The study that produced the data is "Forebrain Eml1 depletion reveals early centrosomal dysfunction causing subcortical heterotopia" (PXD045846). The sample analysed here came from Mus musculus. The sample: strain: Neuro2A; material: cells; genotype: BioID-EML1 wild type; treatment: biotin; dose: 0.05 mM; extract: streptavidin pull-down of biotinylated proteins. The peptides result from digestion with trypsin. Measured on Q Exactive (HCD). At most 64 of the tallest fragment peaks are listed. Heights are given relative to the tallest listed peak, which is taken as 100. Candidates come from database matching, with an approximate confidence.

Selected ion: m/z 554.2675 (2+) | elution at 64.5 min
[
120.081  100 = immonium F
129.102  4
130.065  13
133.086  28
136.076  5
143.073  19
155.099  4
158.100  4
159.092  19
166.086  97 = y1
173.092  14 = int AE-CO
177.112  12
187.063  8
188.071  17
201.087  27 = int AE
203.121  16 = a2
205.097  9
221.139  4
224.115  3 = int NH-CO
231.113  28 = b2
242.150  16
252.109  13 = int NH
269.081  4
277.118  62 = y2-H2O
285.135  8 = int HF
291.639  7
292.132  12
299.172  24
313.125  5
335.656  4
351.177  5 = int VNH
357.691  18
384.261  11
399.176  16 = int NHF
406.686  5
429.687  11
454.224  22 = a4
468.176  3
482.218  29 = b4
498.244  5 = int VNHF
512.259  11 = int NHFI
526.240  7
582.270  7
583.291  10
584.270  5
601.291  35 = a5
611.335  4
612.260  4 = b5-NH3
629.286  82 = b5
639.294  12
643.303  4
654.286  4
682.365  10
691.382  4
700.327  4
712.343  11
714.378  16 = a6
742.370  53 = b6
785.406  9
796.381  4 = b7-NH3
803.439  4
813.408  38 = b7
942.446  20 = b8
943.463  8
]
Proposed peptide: MVNHFIAEF
Estimated probability: 99%
Also possible: nothing close
Mods: none; Elemental formula: C52H74N12O13S; Explained intensity: 66%; Backbone bonds with an ion: 6 of 8; Protein: Heat shock cognate 71 kDa protein (Hspa8, P63017); Organism: Mus musculus; Measured neutral mass: 1106.520 Da; Specificity: one end was not made by the enzyme; Order taken from the database: M1-V2, N3-H4